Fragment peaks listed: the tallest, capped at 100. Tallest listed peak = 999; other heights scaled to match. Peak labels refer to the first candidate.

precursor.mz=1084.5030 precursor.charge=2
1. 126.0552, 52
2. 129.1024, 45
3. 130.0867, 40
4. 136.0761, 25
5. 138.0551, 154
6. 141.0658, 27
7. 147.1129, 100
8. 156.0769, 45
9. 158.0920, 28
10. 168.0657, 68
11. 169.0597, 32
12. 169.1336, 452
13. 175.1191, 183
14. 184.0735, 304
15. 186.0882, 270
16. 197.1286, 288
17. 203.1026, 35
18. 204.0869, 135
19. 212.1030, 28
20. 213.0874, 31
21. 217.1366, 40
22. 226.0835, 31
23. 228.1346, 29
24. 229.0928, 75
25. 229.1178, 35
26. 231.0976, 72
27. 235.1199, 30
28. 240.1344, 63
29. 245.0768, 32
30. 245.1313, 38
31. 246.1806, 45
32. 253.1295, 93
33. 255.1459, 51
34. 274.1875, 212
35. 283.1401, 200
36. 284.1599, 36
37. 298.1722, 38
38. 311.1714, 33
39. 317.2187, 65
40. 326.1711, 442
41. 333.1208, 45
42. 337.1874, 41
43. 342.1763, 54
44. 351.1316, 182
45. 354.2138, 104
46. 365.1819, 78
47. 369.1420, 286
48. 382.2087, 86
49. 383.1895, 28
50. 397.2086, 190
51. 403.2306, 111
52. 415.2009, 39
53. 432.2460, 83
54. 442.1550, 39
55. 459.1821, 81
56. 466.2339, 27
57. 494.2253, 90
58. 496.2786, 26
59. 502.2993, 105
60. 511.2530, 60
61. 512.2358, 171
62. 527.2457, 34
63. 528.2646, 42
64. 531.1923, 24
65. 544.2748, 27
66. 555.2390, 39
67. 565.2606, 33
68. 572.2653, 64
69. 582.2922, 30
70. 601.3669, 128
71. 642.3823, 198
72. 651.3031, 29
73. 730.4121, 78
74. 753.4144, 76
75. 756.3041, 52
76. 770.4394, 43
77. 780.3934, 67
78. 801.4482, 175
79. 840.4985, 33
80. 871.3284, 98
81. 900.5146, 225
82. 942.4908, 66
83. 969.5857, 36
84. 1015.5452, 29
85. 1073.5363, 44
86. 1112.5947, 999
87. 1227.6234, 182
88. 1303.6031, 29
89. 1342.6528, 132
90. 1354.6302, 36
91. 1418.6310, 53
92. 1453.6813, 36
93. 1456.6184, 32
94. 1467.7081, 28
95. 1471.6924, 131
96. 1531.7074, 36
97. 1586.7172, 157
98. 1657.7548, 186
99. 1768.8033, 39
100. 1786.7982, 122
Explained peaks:
mz,ion
175.12,y1
274.19,y2
403.23,y3
502.30,y4
601.37,y5
730.41,y6
801.45,y7
900.51,y8
1015.55,y9
1112.59,y10
1227.62,y11
1342.65,y12
1471.69,y13
1586.72,y14
1657.75,y15
1786.80,y16
186.09,b2
283.14,b3
382.21,b4
511.25,b5
582.29,b6
1453.68,y13-H2O
1768.80,y16-H2O
169.06,b2-NH3
365.18,b4-NH3
494.23,b5-NH3
565.26,b6-NH3
158.09,a2
255.15,a3
354.21,a4
169.13,internal PV-CO
197.13,internal PV
212.10,internal NP
213.09,internal DP
229.12,internal VE
245.08,internal DE
311.17,internal NPV
326.17,internal PVE
397.21,internal PVEA
512.24,internal PVEAD
Possible identities:
- ANPVEADEDDPDVAEVVEVR [99%]
Order not shown by the fragments: A1-N2

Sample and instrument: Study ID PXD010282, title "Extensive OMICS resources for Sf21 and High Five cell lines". The study's record names Spodoptera frugiperda and Trichoplusia ni. The sample: strain: Sf21; material: cells; extract: tryptic peptides, high pH reversed-phase prefractionated; method: MaxQuant Andromeda peak list, HCD FTMS. Digestion enzyme: trypsin. Fragment peaks have been charge-reduced to 1+ wherever their charge could be determined.